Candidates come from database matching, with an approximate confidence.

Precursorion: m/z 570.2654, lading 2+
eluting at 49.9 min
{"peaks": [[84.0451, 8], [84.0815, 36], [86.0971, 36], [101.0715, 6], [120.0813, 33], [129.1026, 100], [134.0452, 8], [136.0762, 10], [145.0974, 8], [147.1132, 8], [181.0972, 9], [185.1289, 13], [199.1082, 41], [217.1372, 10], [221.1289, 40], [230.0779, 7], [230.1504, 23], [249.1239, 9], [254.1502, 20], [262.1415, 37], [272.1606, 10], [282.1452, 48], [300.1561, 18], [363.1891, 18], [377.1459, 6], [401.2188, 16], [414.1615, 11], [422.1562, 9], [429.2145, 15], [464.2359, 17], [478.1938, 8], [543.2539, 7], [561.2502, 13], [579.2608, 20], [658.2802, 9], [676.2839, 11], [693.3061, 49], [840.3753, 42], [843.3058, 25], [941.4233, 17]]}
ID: [+27.9949]-VATFNDTTKD, probability 90%
PTMs: formylation on the N-terminus
Calculated monoisotopic mass: 1138.5142 Da
Cleavages seen: 8 of 9
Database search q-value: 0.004
Protein match: Putative immunoreactive 43 kDa antigen PG32 (PBR_2501, D8DZE1)
Location: 369-378
Protein's organism: Segatella baroniae
Measured neutral mass: 1138.516 Da
Order taken from the database: V1-A2
Explained peaks: 134.0452 y1, 262.1415 y2, 363.1891 y3, 464.2359 y4, 579.2608 y5, 693.3061 y6, 840.3753 y7, 941.4233 y8, 199.1082 b2, 300.1561 b3, 181.0972 b2-18, 282.1452 b3-18, 429.2145 b4-18, 543.2539 b5-18, 658.2802 b6-18, 272.1606 a3, 221.1289 int. TF-28, 230.0779 int. ND, 230.1504 int. TK, 249.1239 int. TF, 377.1459 int. FND, 478.1938 int. TFND, 84.0815 K-17 immonium, 120.0813 F immonium

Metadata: Origin (species): Segatella baroniae B14. Sample details: strain: B14; material: cells; medium: M2-B. Enzymatic digestion was performed using trypsin. Mass spectrometer Q Exactive HF, fragmentation HCD.